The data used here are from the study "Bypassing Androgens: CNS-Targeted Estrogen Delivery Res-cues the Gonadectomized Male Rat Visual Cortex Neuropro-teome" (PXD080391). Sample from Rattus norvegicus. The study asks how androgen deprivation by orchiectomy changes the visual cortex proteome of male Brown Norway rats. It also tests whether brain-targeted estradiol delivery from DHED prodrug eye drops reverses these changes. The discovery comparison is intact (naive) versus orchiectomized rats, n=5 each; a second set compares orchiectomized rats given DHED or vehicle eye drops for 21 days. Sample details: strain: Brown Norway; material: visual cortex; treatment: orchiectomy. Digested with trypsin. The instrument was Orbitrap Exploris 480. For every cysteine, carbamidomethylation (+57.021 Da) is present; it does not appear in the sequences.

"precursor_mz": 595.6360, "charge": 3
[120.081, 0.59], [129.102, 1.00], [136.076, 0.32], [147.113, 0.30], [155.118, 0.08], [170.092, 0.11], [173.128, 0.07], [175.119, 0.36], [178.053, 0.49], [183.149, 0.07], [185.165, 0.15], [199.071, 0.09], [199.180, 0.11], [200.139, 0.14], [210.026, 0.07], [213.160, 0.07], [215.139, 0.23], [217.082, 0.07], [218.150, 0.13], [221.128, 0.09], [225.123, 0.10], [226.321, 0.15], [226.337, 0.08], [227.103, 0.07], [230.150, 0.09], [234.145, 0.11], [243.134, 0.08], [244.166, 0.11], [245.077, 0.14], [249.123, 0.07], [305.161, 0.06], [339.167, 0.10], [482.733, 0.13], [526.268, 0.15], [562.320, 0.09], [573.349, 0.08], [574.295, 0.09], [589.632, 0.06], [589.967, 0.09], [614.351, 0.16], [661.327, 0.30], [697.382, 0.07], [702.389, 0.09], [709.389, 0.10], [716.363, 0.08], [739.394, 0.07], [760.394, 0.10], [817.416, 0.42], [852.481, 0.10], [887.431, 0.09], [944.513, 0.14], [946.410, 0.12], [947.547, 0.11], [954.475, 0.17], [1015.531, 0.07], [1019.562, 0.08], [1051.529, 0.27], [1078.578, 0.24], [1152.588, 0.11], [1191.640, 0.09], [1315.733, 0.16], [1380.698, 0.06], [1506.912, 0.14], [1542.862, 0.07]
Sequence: EDFTKIPHGVSGVQDR
Match confidence: high, 99%
PTMs: none
Molecular formula: C77H121N23O26
Mass error: +0.5 ppm
Matched intensity: 30%
Bonds covered: 9 of 15
Species: Rattus norvegicus
Order not fixed by the main ion series: E1-D2, T4-I6, G12-D15
Identified fragments: 120.081: F immonium, 175.119: y1, 217.082: a2, 245.077: b2, 526.268: y10++, 574.295: y5, 589.632: parent-H2O+++, 589.967: parent-NH3+++, 661.327: y6, 697.382: y13++, 716.363: b6-H2O, 760.394: y7, 817.416: y8, 954.475: y9, 1051.529: y10